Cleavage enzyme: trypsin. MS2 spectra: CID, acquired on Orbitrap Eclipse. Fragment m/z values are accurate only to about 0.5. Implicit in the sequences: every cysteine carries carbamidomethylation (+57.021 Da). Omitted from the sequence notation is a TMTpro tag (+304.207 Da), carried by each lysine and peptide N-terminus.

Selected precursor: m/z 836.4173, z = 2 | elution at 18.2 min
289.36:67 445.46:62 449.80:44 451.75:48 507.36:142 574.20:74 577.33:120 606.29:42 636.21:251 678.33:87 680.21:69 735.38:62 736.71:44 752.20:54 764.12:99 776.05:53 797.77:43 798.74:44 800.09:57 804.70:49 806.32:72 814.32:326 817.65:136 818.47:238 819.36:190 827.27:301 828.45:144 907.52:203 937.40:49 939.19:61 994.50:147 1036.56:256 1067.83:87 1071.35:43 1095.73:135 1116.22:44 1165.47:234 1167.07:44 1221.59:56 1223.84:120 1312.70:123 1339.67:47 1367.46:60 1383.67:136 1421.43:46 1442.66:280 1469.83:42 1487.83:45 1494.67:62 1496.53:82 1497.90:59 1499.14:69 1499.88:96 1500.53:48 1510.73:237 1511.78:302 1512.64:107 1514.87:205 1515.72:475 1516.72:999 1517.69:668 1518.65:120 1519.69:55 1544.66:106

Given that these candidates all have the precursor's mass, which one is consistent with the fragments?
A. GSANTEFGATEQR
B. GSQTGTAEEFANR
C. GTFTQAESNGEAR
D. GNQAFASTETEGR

B (GSQTGTAEEFANR). Matched fragment ions of the b and y series: 4 for A, 16 for B, 1 for C and 1 for D.

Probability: 99%
Marked peaks: 289.36 [y2], 507.36 [y4], 577.33 [b3], 636.21 [y5], 678.33 [b4], 735.38 [b5], 818.47 [b6-H2O], 827.27 [precursor-H2O^2], 907.52 [b7], 937.40 [y8], 994.50 [y9], 1036.56 [b8], 1095.73 [y10], 1165.47 [b9], 1312.70 [b10], 1383.67 [b11], 1469.83 [a12], 1497.90 [b12]